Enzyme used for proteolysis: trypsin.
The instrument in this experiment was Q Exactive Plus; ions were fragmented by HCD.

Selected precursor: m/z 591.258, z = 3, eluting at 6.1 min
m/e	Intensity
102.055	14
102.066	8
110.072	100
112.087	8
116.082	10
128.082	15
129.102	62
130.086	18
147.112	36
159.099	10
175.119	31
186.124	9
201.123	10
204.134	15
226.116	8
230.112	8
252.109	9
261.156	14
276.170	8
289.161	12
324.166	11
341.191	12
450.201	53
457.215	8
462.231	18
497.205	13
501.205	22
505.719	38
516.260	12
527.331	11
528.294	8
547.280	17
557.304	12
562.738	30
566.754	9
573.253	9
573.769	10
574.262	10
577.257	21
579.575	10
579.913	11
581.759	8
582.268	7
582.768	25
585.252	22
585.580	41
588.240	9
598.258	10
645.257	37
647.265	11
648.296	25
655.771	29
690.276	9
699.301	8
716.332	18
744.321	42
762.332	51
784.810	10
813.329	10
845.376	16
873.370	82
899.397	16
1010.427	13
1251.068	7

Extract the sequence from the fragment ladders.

Precursor m/z = 591.258, charge = 3+, neutral mass = 1770.752 Da.

The y ladder begins at 19.018 (water plus a proton) and is read from the C-terminus:
y1 147.112: +128.094 = K
y2 204.134: +57.022 = G
y3 261.156: +57.022 = G
y5 462.231: +201.075 = a gap that fits N + S (order open)
y6 577.257: +115.026 = D
y7 648.296: +71.039 = A
y8 762.332: +114.036 = N
y9 899.397: +137.065 = H
From the end of the y ladder to the whole peptide (MH+): 872.36 = an unresolved gap

b ladder, read from the N-terminal end, beginning with a proton (1.007):
b 501.205: +500.198 = an unresolved gap
b 588.240: +87.035 = S
b 645.257: +57.017 = G
b 744.321: +99.064 = V
b 873.370: +129.049 = E
b 1010.427: +137.057 = H

So far the sequence reads {500.198}SGVEHNAD{201.075}GGK, with masses in place of the unread parts.

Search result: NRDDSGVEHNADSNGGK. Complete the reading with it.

Gap 500.198 -> NRDD (500.198)
Gap 201.075 -> SN (201.075)
The whole peptide comes to 1770.752 Da, against 1770.752 measured.

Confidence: 99%
Marked peaks:
  102.055 imm(E)
  110.072 imm(H)
  112.087 imm(R-NH3)
  129.102 y(1)-H2O
  130.086 y(1)-NH3
  147.112 y(1)
  186.124 y(2)-H2O
  204.134 y(2)
  252.109 internal HN
  261.156 y(3)
  450.201 y(9)++
  462.231 y(5)
  497.205 b(9)-NH3++
  501.205 b(4)
  505.719 b(9)++
  562.738 b(10)++
  577.257 y(6)
  585.252 precursor-H2O+++
  585.580 precursor-NH3+++
  588.240 b(5)
  598.258 b(11)++
  645.257 b(6)
  647.265 b(12)-NH3++
  648.296 y(7)
  655.771 b(12)++
  690.276 b(13)-H2O++
  716.332 a(7)
  744.321 b(7)
  762.332 y(8)
  784.810 b(15)++
  813.329 b(16)++
  845.376 a(8)
  873.370 b(8)
  899.397 y(9)
  1010.427 b(9)